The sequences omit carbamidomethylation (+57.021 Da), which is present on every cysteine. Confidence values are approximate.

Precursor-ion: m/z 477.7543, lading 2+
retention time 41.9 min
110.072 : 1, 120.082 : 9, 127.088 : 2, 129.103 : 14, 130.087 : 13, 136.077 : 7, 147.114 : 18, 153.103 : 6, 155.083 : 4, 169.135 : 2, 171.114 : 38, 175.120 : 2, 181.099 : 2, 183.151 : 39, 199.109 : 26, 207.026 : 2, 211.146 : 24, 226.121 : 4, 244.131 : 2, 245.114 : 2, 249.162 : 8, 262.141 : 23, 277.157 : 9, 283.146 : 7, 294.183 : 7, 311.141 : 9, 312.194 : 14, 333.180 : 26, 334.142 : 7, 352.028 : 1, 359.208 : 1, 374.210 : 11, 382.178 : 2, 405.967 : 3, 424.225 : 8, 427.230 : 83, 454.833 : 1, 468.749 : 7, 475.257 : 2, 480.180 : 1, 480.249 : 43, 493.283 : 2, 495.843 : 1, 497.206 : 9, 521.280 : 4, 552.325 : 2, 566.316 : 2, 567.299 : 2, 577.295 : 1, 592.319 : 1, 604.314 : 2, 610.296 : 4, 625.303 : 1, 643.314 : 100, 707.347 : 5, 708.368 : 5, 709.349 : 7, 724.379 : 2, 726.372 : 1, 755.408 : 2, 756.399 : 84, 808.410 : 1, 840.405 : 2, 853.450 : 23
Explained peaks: 147.11: y1, 262.14: y2, 333.18: y3, 480.25: y4, 643.31: y5, 756.40: y6, 853.45: y7, 427.23: y7^2, 199.11: b2, 312.19: b3, 475.26: b4, 129.10: y1-18, 130.09: y1-17, 244.13: y2-18, 245.11: y2-17, 625.30: y5-18, 181.10: b2-18, 294.18: b3-18, 604.31: b5-18, 171.11: a2, 468.75: prec-18^2, 183.15: internal PL-28, 211.15: internal PL, 249.16: internal LY-28, 277.16: internal LY, 283.15: internal YF-28, 311.14: internal YF, 334.14: internal FAD, 374.21: internal PLY, 382.18: internal YFA, 424.23: internal LYF, 497.21: internal YFAD, 521.28: internal PLYF, 592.32: internal PLYFA, 707.35: internal PLYFAD, 120.08: immonium F, 136.08: immonium Y
Candidate: TPLYFADK (firm)
PTMs: none
Calculated mass: 953.4858 Da
Precursor mass error: +8.6 ppm
Bond coverage: 7 of 7

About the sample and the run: Taxon: Homo sapiens. Fragmented using HCD.